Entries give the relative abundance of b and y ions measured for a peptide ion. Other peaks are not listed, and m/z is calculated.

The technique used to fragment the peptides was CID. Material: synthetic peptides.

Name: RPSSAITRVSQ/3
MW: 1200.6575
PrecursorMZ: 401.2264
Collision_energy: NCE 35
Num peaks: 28
147.08 134 y_1
171.10 5 b_3^2+
234.11 133 y_2
245.14 12 y_4^2+
250.13 56 b_5^2+
254.16 70 b_2
295.67 209 y_5^2+
306.68 375 b_6^2+
333.18 94 y_3
341.19 17 b_3
352.21 288 y_6^2+
357.20 238 b_7^2+
387.73 58 y_7^2+
428.23 30 b_4
431.24 9 y_8^2+
435.25 275 b_8^2+
474.76 40 y_9^2+
484.79 397 b_9^2+
489.28 127 y_4
499.26 490 b_5
523.29 35 y_10^2+
528.30 999 b_10^2+
590.33 533 y_5
612.35 116 b_6
703.41 58 y_6
713.39 1 b_7
774.45 2 y_7
948.51 1 y_9

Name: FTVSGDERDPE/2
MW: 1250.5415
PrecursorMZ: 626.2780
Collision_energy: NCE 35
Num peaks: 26
245.11 422 y_2
249.12 124 b_2
323.15 4 y_5^2+
348.19 55 b_3
360.14 57 y_3
409.17 25 y_7^2+
435.22 107 b_4
446.71 11 b_8^2+
452.69 29 y_8^2+
492.25 37 b_5
502.22 302 y_9^2+
504.23 42 b_9^2+
516.24 141 y_4
552.74 242 y_10^2+
552.75 242 b_10^2+
607.27 92 b_6
645.28 203 y_5
736.31 40 b_7
760.31 158 y_6
817.33 538 y_7
892.42 90 b_8
904.36 999 y_8
1003.43 406 y_9
1007.44 827 b_9
1104.48 57 y_10
1104.50 57 b_10

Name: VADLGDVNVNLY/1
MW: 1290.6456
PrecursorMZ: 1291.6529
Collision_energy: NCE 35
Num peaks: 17
399.22 5 b_4
409.21 8 y_3
456.25 6 b_5
508.28 12 y_4
571.27 60 b_6
622.32 52 y_5
670.34 160 b_7
721.39 42 y_6
784.38 202 b_8
836.41 12 y_7
883.45 637 b_9
893.44 45 y_8
997.49 253 b_10
1006.52 55 y_9
1110.58 999 b_11
1121.55 55 y_10
1192.58 8 y_11

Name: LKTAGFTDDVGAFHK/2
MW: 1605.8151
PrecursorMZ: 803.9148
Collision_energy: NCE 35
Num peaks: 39
242.19 97 b_2
284.17 89 y_2
343.23 113 b_3
360.21 34 b_7^2+
387.20 29 y_7^2+
414.27 138 b_4
431.24 185 y_3
471.29 64 b_5
475.23 24 b_9^2+
495.24 41 y_9^2+
502.28 82 y_4
553.28 34 b_11^2+
559.30 376 y_5
568.77 95 y_10^2+
588.80 72 b_12^2+
597.28 152 y_11^2+
618.36 306 b_6
632.80 68 y_12^2+
658.37 999 y_6
662.33 74 b_13^2+
683.33 697 y_13^2+
719.41 246 b_7
730.86 449 b_14^2+
747.37 437 y_14^2+
773.39 852 y_7
834.44 336 b_8
888.42 246 y_8
949.46 716 b_9
989.47 663 y_9
1048.53 277 b_10
1105.55 73 b_11
1136.54 377 y_10
1176.59 222 b_12
1193.56 700 y_11
1264.60 501 y_12
1323.66 381 b_13
1365.64 792 y_13
1460.72 121 b_14
1493.74 2 y_14

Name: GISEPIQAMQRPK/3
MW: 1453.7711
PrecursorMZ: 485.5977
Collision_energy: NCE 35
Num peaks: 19
147.11 2 y_1
171.11 43 b_2
244.17 1 y_2
258.14 4 b_3
264.67 1 y_4^2+
330.19 1 y_5^2+
365.71 2 y_6^2+
387.19 5 b_4
400.27 2 y_3
534.80 58 y_9^2+
597.32 23 b_6
599.32 29 y_10^2+
606.31 2 b_11^2+
642.84 999 y_11^2+
659.37 1 y_5
699.38 7 y_12^2+
725.38 1 b_7
730.40 1 y_6
796.42 1 b_8

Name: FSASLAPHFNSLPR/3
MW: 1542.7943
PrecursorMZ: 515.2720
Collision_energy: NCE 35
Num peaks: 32
175.12 12 y_1
193.13 1 y_3^2+
235.11 120 b_2
272.17 22 y_2
306.14 11 b_3
367.20 8 y_6^2+
385.26 11 y_3
393.18 25 b_4
406.21 23 b_8^2+
435.73 123 y_7^2+
472.29 36 y_4
479.74 29 b_9^2+
484.26 114 y_8^2+
506.26 198 b_5
519.78 12 y_9^2+
576.32 188 y_10^2+
577.30 40 b_6
580.28 4 b_11^2+
586.33 34 y_5
619.84 394 y_11^2+
636.82 12 b_12^2+
655.35 999 y_12^2+
674.35 11 b_7
685.35 13 b_13^2+
698.87 189 y_13^2+
733.40 27 y_6
811.41 6 b_8
870.46 5 y_7
958.48 1 b_9
967.51 24 y_8
1038.55 5 y_9
1238.66 1 y_11

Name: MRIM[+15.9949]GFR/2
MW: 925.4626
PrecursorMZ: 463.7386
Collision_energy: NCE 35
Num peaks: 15
175.12 591 y_1
288.15 576 b_2
303.15 18 b_5^2+
320.17 31 y_5^2+
322.19 256 y_2
376.68 52 b_6^2+
379.21 325 y_3
398.22 101 y_6^2+
401.23 377 b_3
526.24 250 y_4
548.27 248 b_4
605.29 233 b_5
639.33 963 y_5
752.36 999 b_6
795.43 9 y_6

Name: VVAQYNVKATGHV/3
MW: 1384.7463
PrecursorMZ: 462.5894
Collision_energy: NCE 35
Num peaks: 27
199.14 61 b_2
242.63 1 y_5^2+
255.15 1 y_2
270.18 4 b_3
306.68 1 y_6^2+
312.17 2 y_3
356.21 1 y_7^2+
398.24 2 b_4
413.21 5 y_4
413.23 5 y_8^2+
451.76 1 b_8^2+
484.25 4 y_5
487.28 1 b_9^2+
494.76 29 y_9^2+
558.79 34 y_10^2+
561.30 1 b_5
566.31 1 b_11^2+
594.31 999 y_11^2+
612.35 4 y_6
634.84 3 b_12^2+
643.85 37 y_12^2+
675.35 1 b_6
711.41 1 y_7
774.41 1 b_7
825.46 2 y_8
973.55 1 b_9
988.52 2 y_9

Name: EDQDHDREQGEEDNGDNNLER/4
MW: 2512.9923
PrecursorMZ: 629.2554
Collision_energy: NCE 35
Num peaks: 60
175.12 1 y_1
209.13 11 y_3^2+
245.08 31 b_2
266.15 70 y_4^2+
299.45 1 b_7^3+
304.16 718 y_2
313.11 25 b_5^2+
323.17 228 y_5^2+
342.47 17 b_8^3+
370.63 12 b_6^2+
373.14 18 b_3
380.68 215 y_6^2+
385.15 67 b_9^3+
404.16 5 b_10^3+
409.19 380 y_7^2+
417.25 999 y_3
448.68 104 b_7^2+
466.22 180 y_8^2+
488.16 29 b_4
490.19 102 b_12^3+
513.20 42 b_8^2+
523.73 59 y_9^2+
528.53 141 b_13^3+
531.29 575 y_4
566.55 731 b_14^3+
577.23 85 b_9^2+
585.55 329 b_15^3+
588.25 65 y_10^2+
592.26 155 y_15^3+
605.74 91 b_10^2+
623.90 3 b_16^3+
630.60 1 y_16^3+
645.33 804 y_5
652.77 88 y_11^2+
661.91 540 b_17^3+
670.26 268 b_11^2+
676.29 74 y_17^3+
699.93 683 b_18^3+
714.63 60 y_18^3+
734.78 184 b_12^2+
740.25 65 b_6
757.31 111 y_19^3+
760.36 436 y_6
792.30 722 b_13^2+
795.66 25 y_20^3+
817.38 188 y_7
849.32 747 b_14^2+
877.83 386 b_15^2+
896.35 40 b_7
931.42 21 y_8
945.40 4 y_16^2+
992.36 133 b_17^2+
1013.93 25 y_17^2+
1025.39 7 b_8
1046.45 4 y_9
1049.38 32 b_18^2+
1105.93 6 b_19^2+
1153.45 1 b_9
1210.47 3 b_10
1339.51 3 b_11

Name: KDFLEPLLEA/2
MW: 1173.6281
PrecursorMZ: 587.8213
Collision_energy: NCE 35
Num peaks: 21
219.10 62 y_2
244.13 24 b_2
317.17 8 b_5^2+
332.18 36 y_3
365.69 4 b_6^2+
391.20 7 b_3
422.23 17 b_7^2+
445.27 13 y_4
478.78 201 b_8^2+
504.28 145 b_4
542.32 519 y_5
543.30 999 b_9^2+
633.32 434 b_5
671.36 81 y_6
730.38 18 b_6
784.45 8 y_7
843.46 139 b_7
931.51 33 y_8
956.55 453 b_8
1046.54 33 y_9
1085.59 28 b_9